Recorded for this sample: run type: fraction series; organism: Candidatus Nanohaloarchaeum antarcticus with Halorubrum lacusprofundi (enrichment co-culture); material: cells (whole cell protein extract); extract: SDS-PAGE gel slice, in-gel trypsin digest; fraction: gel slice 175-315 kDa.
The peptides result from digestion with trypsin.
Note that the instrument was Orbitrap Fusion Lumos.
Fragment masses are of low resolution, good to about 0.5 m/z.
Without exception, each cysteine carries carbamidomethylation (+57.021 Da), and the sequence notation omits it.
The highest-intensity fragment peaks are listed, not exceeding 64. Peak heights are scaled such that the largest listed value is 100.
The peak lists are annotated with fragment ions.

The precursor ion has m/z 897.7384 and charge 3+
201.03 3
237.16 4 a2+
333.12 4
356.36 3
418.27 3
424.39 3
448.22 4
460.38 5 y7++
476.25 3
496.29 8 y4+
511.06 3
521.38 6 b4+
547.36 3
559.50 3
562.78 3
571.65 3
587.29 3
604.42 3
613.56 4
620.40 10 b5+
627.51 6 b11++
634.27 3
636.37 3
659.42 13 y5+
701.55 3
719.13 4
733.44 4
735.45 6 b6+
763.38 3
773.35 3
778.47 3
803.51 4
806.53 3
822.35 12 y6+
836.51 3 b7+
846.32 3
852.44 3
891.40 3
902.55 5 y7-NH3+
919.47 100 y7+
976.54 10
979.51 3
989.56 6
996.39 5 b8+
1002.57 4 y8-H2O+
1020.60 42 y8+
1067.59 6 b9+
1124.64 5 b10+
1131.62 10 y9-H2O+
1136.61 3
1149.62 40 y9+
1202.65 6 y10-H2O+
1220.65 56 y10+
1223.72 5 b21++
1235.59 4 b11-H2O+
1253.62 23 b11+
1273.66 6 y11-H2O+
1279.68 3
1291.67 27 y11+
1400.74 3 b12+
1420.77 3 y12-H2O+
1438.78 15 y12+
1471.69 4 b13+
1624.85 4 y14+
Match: TYKQVDTCAGEFAAETPYYYSAR
Confidence: 99%
Calculated monoisotopic mass: 2690.1959 Da | Share of listed intensity explained: 80% | Cleavages seen: 17 of 22